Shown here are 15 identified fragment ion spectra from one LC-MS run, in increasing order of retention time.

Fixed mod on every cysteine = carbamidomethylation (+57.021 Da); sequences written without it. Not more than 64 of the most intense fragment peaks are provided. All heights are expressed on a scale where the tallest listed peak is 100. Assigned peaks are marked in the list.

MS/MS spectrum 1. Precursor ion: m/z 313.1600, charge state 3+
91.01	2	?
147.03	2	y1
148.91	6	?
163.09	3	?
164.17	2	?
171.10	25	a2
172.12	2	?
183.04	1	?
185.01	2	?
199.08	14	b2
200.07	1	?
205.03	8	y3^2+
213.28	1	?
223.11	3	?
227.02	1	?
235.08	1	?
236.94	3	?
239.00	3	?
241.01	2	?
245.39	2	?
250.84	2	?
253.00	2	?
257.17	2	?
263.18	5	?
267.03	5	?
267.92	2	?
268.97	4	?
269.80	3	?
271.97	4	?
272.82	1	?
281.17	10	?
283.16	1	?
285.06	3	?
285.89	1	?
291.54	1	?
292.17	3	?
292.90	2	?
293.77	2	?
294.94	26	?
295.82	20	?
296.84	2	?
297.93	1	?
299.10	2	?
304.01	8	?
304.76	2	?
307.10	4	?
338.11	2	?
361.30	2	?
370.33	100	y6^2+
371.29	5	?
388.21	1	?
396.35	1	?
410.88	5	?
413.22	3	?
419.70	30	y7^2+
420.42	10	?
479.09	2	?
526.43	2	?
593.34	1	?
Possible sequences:
#1 VVSDKM(+15.99)DK (prob. 98%)
Formula: C38H68N10O15S
Bonds covered: 4 of 7
Measured neutral mass: 936.458 Da

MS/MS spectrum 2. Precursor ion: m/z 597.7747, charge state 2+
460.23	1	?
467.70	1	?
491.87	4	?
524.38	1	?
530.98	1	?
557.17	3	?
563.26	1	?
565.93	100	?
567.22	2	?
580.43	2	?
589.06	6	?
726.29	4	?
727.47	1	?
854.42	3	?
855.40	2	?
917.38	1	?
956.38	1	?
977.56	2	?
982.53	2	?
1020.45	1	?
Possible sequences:
#1 LM(+15.99)SEEERER (prob. 90%)
Formula: C46H79N15O20S
Bonds covered: 0 of 8
Measured neutral mass: 1193.535 Da

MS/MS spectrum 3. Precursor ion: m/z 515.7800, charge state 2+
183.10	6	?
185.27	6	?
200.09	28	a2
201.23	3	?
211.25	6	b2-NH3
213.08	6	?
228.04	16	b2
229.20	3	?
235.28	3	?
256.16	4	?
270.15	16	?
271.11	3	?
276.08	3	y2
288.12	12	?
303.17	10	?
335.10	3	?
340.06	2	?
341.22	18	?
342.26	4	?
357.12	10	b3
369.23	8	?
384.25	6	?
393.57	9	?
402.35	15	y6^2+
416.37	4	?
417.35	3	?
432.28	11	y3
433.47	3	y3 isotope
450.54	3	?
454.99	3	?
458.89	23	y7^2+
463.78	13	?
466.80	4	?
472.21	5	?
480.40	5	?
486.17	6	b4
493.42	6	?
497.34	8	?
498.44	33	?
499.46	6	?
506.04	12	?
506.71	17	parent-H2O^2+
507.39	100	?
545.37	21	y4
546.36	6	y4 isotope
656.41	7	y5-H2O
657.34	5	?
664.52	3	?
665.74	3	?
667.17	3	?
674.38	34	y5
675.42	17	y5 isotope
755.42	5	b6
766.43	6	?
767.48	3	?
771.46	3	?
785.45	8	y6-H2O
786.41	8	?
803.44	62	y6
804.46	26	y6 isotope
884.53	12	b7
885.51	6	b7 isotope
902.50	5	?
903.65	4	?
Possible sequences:
#1 NLEELREK (prob. 99%)
Formula: C43H75N13O16
Bonds covered: 7 of 7
Measured neutral mass: 1029.545 Da

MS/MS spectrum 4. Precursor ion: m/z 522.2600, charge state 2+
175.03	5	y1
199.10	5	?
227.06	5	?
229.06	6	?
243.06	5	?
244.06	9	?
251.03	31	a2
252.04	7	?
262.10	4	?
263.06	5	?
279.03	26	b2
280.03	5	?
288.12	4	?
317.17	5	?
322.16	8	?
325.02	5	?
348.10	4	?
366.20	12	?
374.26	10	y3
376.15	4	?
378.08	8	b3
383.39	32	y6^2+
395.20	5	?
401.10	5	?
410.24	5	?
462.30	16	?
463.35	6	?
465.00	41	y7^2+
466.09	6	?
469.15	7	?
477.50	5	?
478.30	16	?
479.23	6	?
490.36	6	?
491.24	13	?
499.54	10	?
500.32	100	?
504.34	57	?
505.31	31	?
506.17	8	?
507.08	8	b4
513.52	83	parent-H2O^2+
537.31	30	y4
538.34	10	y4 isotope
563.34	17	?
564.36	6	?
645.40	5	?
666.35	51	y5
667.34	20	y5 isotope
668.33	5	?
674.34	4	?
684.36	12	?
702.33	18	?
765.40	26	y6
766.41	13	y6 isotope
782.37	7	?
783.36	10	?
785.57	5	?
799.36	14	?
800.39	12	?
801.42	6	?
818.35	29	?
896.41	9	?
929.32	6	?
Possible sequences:
#1 DYVEYAKR (prob. 98%)
Formula: C47H70N12O15
Bonds covered: 6 of 7
Measured neutral mass: 1042.505 Da

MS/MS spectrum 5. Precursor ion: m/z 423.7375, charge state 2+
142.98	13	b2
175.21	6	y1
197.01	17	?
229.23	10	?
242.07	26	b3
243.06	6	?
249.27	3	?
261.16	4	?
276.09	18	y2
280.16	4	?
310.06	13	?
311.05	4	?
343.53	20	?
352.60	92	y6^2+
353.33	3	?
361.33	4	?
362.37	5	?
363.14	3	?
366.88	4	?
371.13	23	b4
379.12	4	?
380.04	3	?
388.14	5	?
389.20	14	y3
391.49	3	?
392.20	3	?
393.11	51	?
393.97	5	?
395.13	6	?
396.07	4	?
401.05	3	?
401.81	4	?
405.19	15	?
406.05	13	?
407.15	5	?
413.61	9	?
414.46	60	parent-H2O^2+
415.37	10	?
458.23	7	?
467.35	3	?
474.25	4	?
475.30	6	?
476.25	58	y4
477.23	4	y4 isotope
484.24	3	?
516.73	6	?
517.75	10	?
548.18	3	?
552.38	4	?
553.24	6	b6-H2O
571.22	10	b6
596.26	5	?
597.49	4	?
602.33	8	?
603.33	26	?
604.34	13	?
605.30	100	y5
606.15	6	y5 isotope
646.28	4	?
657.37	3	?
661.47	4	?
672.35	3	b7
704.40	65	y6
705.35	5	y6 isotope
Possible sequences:
#1 AAVESLTR (prob. 99%)
Formula: C35H63N11O13
Bonds covered: 6 of 7
Measured neutral mass: 845.460 Da

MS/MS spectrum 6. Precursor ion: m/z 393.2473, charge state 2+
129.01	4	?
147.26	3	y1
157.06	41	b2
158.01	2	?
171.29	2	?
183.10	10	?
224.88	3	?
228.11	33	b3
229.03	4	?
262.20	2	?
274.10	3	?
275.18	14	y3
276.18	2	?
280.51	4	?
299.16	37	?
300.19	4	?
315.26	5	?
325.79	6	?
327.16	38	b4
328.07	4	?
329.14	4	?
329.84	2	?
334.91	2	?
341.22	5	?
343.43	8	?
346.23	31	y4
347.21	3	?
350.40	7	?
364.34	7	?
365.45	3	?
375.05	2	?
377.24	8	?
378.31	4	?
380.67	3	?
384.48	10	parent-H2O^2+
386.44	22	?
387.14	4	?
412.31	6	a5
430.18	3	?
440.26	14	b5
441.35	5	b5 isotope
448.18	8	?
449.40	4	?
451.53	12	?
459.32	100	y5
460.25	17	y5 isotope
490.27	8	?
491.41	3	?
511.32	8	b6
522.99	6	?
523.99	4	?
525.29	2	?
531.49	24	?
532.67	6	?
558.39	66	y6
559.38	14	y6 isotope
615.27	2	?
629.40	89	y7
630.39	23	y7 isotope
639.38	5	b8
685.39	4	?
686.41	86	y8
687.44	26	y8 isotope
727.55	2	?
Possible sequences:
#1 VGAVIAGAK (prob. 99%)
Formula: C35H64N10O10
Bonds covered: 7 of 8
Measured neutral mass: 784.480 Da

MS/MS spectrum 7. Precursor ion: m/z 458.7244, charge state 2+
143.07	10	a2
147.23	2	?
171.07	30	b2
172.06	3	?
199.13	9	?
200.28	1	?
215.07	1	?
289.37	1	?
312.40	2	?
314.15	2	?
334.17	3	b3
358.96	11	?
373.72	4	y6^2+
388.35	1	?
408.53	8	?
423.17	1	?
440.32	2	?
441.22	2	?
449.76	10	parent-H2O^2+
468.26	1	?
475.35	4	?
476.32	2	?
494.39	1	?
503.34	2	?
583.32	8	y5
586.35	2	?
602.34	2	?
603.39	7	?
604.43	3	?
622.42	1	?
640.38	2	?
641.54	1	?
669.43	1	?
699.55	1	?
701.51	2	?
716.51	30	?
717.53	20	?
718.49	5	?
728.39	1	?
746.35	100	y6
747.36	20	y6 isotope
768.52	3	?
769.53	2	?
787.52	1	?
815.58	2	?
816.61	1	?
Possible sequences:
#1 AVYDTYGK (prob. 99%)
Formula: C42H61N9O14
Bonds covered: 2 of 7
Measured neutral mass: 915.434 Da

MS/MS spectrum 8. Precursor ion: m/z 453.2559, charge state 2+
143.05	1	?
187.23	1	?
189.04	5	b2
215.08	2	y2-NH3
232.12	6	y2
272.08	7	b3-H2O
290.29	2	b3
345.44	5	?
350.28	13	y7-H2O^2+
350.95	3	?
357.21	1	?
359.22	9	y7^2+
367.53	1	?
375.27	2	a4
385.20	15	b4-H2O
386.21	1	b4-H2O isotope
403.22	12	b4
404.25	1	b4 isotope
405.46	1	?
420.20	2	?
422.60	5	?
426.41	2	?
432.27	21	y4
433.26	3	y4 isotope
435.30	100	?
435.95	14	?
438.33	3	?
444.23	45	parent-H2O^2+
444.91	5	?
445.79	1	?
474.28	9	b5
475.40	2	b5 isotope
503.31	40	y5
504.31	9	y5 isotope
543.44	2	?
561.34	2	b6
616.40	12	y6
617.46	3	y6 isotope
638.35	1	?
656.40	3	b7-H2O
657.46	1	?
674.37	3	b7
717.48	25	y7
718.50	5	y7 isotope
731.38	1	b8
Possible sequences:
#1 STTIASLGR (prob. 99%)
Formula: C37H68N12O14
Bonds covered: 7 of 8
Measured neutral mass: 904.497 Da

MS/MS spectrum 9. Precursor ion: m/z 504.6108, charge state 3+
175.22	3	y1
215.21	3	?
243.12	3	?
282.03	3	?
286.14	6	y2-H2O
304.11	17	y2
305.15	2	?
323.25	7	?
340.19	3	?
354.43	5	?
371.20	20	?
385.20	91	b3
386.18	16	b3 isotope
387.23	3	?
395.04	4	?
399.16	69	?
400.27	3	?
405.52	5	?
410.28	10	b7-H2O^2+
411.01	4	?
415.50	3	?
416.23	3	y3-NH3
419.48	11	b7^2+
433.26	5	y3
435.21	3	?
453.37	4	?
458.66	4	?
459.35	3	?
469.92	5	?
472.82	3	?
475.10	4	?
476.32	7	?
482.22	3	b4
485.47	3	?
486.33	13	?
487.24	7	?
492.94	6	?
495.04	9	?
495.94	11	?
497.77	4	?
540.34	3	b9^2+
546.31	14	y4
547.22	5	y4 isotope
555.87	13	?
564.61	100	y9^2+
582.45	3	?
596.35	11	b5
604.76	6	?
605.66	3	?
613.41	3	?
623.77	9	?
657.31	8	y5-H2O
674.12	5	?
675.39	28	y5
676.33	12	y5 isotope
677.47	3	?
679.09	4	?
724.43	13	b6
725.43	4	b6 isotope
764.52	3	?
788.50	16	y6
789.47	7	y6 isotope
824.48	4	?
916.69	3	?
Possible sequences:
#1 RIDPNKLELEER (prob. 99%)
Formula: C64H110N20O22
Bonds covered: 9 of 11
Measured neutral mass: 1510.811 Da

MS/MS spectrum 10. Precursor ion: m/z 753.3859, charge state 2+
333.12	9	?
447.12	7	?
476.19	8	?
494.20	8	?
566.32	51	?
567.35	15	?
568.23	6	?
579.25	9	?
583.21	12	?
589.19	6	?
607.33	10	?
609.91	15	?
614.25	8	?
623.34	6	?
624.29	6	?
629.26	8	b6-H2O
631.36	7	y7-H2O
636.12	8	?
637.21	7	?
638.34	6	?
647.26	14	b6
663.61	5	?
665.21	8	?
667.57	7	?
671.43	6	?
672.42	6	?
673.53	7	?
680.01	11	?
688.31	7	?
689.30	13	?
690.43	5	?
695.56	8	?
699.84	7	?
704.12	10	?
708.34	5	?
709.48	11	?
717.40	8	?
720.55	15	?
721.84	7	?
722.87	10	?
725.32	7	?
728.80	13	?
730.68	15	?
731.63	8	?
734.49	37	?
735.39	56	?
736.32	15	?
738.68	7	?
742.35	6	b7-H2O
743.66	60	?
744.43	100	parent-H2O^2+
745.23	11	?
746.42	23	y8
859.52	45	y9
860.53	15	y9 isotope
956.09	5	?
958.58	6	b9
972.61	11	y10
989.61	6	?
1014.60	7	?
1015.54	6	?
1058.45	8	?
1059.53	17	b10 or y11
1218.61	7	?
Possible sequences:
#1 SCAQSIIPTTTGAAK (prob. 99%)
Formula: C62H108N18O23S
Bonds covered: 4 of 14
Measured neutral mass: 1504.757 Da

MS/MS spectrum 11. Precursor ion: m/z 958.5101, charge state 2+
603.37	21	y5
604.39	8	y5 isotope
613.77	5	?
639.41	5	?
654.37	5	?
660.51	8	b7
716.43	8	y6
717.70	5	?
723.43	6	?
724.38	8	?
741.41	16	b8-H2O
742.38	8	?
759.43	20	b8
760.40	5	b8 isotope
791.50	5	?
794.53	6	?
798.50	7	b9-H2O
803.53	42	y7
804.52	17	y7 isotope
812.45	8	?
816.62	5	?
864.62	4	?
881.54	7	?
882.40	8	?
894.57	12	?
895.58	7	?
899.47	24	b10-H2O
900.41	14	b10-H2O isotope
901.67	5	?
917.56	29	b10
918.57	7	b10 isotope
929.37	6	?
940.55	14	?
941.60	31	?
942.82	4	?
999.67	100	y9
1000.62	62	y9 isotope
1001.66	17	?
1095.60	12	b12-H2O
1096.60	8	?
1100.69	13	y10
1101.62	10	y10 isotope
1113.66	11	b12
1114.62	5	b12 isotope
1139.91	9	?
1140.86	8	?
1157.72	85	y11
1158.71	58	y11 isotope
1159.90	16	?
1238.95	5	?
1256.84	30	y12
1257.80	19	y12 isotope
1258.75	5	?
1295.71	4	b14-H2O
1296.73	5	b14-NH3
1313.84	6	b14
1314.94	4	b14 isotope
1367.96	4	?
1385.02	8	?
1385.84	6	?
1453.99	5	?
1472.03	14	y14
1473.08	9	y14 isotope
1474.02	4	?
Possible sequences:
#1 SSAAQSQVGTPVSLSQLQK (prob. 99%)
Formula: C80H138N24O30
Bonds covered: 8 of 18
Measured neutral mass: 1915.006 Da

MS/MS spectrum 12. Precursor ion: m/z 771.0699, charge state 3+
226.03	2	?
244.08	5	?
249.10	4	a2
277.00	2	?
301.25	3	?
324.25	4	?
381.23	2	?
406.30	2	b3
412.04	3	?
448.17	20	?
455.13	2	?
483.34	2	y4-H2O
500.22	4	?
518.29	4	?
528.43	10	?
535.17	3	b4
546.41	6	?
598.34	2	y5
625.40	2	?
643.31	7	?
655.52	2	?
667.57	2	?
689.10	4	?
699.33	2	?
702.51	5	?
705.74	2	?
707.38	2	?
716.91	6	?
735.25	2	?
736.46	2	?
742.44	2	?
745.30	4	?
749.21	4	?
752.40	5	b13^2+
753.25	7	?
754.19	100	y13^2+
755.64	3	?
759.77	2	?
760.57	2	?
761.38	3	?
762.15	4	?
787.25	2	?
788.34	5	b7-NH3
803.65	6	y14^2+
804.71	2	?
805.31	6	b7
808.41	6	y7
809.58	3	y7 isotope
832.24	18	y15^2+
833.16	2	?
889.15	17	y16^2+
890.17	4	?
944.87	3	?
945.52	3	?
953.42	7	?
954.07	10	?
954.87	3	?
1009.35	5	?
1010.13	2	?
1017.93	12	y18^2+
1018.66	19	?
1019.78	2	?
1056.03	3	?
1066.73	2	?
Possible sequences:
#1 YLEENGVPTQDEKPIPNVIR (prob. 90%)
Formula: C102H163N27O34
Bonds covered: 8 of 19
Measured neutral mass: 2310.188 Da

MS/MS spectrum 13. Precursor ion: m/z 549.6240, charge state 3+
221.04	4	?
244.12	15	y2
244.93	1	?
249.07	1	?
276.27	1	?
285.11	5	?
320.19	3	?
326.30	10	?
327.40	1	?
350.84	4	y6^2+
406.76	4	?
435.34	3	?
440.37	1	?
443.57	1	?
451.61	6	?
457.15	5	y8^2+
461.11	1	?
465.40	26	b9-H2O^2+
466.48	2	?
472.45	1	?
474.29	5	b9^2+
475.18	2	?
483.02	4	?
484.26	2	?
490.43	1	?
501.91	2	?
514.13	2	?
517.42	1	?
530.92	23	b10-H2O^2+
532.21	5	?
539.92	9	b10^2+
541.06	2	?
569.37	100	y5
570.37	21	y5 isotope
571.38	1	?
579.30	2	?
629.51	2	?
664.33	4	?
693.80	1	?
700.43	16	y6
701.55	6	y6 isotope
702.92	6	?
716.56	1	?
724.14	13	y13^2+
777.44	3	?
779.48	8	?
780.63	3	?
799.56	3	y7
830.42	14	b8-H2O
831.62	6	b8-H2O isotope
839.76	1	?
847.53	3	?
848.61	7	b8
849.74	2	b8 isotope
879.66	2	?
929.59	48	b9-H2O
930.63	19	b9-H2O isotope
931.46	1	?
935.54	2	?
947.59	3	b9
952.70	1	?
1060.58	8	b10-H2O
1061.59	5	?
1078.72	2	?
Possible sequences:
#1 EAPIHVSNVMPLDPK (prob. 99%)
Formula: C73H119N19O22S
Bonds covered: 6 of 14
Measured neutral mass: 1645.850 Da

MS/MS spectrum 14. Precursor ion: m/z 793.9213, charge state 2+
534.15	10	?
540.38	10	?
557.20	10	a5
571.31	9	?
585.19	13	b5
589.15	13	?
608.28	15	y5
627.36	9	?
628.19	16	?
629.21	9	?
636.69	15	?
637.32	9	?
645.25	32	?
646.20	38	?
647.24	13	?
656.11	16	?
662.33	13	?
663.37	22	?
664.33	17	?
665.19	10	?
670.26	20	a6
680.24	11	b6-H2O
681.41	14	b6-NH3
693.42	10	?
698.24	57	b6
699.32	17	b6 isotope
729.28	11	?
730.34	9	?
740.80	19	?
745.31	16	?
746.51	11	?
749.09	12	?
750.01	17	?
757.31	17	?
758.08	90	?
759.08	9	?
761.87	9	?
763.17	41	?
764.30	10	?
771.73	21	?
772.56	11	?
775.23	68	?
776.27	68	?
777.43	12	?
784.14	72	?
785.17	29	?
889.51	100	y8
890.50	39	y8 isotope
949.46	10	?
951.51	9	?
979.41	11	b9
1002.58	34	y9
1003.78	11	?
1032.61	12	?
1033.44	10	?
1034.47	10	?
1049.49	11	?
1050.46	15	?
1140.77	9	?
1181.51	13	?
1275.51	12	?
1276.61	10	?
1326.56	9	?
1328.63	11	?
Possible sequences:
#1 FENGHLPAIYNALK (prob. 99%)
Formula: C74H111N19O20
Bonds covered: 3 of 13
Measured neutral mass: 1585.828 Da

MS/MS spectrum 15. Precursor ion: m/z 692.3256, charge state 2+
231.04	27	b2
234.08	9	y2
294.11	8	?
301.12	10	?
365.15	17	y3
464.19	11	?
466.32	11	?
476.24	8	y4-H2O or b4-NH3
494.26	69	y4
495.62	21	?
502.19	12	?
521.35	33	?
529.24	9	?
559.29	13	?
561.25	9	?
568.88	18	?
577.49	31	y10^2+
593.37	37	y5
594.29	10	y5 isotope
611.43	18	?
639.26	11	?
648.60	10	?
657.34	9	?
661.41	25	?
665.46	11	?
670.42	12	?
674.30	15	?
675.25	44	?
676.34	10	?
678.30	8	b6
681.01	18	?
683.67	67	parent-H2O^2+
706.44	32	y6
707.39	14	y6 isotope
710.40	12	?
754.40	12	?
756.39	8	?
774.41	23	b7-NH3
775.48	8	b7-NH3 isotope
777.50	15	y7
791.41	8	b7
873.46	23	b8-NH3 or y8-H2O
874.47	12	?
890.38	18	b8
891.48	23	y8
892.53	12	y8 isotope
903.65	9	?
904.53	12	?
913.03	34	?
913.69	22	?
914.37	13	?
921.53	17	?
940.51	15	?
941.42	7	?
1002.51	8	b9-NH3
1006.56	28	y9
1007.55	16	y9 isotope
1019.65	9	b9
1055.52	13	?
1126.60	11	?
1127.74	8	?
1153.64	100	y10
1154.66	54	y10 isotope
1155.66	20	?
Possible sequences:
#1 TEFDNALVEMSK (prob. 99%)
Formula: C59H94N14O22S
Bonds covered: 9 of 11
Measured neutral mass: 1382.637 Da

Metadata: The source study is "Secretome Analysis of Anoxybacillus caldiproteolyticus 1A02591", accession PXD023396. Sample species: Thermaerobacillus caldiproteolyticus. Culture supernatant after 12 h at 55°C in casein medium; proteins precipitated with TCA/acetone, denatured in guanidine-HCl, reduced, alkylated, trypsin digested, ZipTip C18 desalted; LC-MS/MS on LTQ Orbitrap Elite. Sample details: strain: 1A02591; material: culture supernatant (secretome); medium: casein medium (0.3% casein, 0.2% yeast extract, artificial seawater, pH 7.5); time: 12 h growth at 55°C; extract: TCA/acetone precipitated proteins, trypsin digest; genome: JAEILW000000000. Proteins were proteolysed with trypsin. The instrument was LTQ Orbitrap Elite, and the fragmentation method was CID. Fragment m/z values are accurate only to about 0.5.